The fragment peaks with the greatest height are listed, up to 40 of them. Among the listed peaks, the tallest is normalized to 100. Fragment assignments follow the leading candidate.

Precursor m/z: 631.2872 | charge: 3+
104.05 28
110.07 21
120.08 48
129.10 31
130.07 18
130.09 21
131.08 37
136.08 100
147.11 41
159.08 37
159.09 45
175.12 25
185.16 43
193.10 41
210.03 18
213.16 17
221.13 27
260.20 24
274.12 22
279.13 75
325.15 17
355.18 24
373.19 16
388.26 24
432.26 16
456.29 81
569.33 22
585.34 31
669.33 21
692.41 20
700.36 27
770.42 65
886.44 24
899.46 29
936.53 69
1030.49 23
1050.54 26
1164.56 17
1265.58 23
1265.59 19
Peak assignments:
136.08,imm. Y
120.08,imm. F
159.09,imm. W
147.11,y1
159.08,b2
131.08,a2
129.10,y1-H2O
104.05,imm. M
700.36,y5
886.44,y6
1265.58,y9
569.33,y4
130.09,y1-NH3
110.07,imm. H
432.26,y3
Rank 1: ASGYTFTDYWMHWVK
Match probability: 99%
Mods: none
Chemical formula: C91H118N20O23S
Precursor mass error: -0.1 ppm
Share of listed intensity explained: 40%
Bond coverage: 7 of 14
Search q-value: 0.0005
From protein: Anti-CD30 moab Ki-4 scFv (A2IXM7)
Location: 24-38
Stretches of unproven order: A1-S2, G3-F6, T7-Y9, W13-V14

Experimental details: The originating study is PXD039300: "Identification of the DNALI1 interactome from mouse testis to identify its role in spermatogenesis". Sample from Mus musculus. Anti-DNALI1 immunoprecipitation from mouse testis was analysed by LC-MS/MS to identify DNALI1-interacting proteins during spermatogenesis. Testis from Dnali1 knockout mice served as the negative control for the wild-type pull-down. The sample: material: testis; genotype: wild type; treatment: anti-DNALI1 immunoprecipitation; extract: anti-DNALI1 immunoprecipitate; method: Orbitrap Fusion HCD DDA. Protease used: trypsin. Processing: isotope clusters collapsed and converted to charge 1; other peaks left as measured.